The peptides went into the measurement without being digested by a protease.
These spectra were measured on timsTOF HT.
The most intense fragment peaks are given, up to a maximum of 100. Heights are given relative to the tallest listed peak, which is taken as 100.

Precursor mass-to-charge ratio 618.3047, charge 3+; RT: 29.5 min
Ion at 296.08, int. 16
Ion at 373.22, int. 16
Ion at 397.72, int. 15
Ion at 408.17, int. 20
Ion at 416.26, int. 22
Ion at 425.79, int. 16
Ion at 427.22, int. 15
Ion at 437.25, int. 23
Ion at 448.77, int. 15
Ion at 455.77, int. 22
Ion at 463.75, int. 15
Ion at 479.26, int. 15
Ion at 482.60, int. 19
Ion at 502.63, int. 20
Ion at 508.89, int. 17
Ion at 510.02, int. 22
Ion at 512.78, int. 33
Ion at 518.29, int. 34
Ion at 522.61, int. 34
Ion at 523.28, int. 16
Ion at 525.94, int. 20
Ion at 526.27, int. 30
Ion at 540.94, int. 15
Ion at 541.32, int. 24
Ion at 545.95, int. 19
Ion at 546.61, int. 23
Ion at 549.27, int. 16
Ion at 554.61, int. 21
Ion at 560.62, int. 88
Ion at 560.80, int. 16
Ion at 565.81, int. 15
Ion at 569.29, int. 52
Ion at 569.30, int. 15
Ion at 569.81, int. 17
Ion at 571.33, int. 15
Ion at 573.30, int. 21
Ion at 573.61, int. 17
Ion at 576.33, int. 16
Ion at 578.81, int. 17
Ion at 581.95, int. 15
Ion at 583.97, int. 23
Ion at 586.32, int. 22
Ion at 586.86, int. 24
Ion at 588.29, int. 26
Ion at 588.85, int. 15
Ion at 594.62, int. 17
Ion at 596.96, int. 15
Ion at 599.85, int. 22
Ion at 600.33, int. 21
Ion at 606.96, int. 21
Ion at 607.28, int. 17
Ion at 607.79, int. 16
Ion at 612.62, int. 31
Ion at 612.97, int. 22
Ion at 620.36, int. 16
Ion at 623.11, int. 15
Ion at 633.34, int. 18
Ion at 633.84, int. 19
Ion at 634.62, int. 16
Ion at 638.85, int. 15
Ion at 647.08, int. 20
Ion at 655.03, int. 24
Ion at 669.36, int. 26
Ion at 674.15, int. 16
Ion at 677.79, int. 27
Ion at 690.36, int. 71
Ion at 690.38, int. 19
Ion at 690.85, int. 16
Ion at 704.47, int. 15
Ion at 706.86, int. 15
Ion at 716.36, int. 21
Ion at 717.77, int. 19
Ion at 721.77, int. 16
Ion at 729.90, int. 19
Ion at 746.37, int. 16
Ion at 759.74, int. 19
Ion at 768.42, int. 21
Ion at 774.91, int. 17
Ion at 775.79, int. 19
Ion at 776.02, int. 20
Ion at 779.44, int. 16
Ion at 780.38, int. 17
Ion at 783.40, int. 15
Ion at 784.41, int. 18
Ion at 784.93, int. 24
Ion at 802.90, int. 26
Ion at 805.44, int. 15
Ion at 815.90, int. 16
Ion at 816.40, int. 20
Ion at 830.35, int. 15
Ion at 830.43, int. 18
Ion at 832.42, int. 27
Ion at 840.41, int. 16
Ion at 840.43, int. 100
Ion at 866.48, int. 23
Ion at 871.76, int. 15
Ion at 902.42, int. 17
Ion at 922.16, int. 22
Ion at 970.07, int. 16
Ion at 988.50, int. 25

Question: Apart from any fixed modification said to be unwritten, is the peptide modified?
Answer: Yes. The peptide carries the following: acetylation on the N-terminus.

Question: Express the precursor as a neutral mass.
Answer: Using (m/z − 1.00728) × 3, the mass is 1851.892 Da.

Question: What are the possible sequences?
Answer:
* [Acetyl]-MNWNKGGPGTKRGFGFG | 99%

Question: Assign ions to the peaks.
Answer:
768.42,y7
463.75,y9 2+
569.29,y12 2+
633.34,y13 2+
690.36,y14 2+
783.40,y15 2+
522.61,y15 3+
840.43,y16 2+
560.62,y16 3+
830.35,b7
815.90,b15 2+
612.62,precursor-NH3 3+
633.84,y13 2+ 13C